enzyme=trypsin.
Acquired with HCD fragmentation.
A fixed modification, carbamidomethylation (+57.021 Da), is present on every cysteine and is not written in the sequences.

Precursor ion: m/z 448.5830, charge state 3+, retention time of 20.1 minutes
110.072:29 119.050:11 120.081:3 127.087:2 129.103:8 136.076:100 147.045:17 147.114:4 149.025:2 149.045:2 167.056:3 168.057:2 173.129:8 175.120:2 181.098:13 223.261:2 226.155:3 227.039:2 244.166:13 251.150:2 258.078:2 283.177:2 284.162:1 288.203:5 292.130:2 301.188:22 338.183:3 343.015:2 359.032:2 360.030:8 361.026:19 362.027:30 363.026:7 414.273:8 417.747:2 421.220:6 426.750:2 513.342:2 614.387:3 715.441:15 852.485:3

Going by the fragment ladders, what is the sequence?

The precursor appears at m/z 448.5830 with charge 3+; its neutral mass is 1342.727 Da.

y series, C-terminal residue first, counted from water plus a proton (19.018):
y1 147.114: +128.096 = K
y2 244.166: +97.052 = P
y3 301.188: +57.022 = G
y4 414.273: +113.085 = L/I
y5 513.342: +99.069 = V
y6 614.387: +101.045 = T
y7 715.441: +101.054 = T
y8 852.485: +137.044 = H
Intact peptide (MH+) less the final y ion: 491.25 = an unassigned stretch

These steps get as far as <491.25>HTTVLGPK, leaving the gaps open. Read L as L or I.

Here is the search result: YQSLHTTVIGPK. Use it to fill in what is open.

Gap 491.25 -> YQSL (491.238)
Its calculated mass is 1342.725 Da, and the precursor gives 1342.727.

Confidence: 0.99
Marked peaks:
| m/z | ion |
|---|---|
| 110.072 | imm H |
| 129.103 | y1-H2O |
| 136.076 | imm Y |
| 147.114 | y1 |
| 226.155 | y2-H2O |
| 244.166 | y2 |
| 251.150 | internal LH |
| 283.177 | y3-H2O |
| 284.162 | y3-NH3 |
| 292.130 | b2 |
| 301.188 | y3 |
| 338.183 | internal SLH |
| 414.273 | y4 |
| 417.747 | y8-H2O²⁺ |
| 426.750 | y8²⁺ |
| 513.342 | y5 |
| 614.387 | y6 |
| 715.441 | y7 |
| 852.485 | y8 |